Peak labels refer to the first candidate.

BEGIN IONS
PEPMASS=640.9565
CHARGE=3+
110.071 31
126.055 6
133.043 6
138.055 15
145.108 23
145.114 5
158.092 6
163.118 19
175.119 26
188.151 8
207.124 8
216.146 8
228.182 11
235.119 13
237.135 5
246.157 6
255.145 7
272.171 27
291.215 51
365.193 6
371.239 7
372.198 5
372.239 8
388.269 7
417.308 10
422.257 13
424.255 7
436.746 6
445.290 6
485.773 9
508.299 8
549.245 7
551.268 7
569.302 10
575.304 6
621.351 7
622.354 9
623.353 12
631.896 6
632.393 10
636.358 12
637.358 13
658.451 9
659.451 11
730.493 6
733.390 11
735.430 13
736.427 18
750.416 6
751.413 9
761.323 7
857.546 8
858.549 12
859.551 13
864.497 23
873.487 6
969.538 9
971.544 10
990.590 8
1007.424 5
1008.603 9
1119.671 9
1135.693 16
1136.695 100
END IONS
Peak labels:
y1 +R	175.119
y4 +ENM	549.245
y6 +PD	761.323
y1-NH3	158.092
immonium H	110.071
immonium C(cam)	133.043
intact tag	145.108
Rank 1: [+144.1021]-DGVC[+57.0215]YHQRPDENMR
Match confidence: toss-up
Precursor neutral mass: 1919.848 Da

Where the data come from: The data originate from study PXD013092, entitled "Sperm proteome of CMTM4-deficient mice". The sample under study is from Mus musculus. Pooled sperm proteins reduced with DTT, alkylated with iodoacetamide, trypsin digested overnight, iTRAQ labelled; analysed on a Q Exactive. Sample details: material: sperm; itraq mix: Cmtm4 knockout and wild type. The enzyme used for digestion was trypsin. Measurements were performed with Q Exactive as the instrument.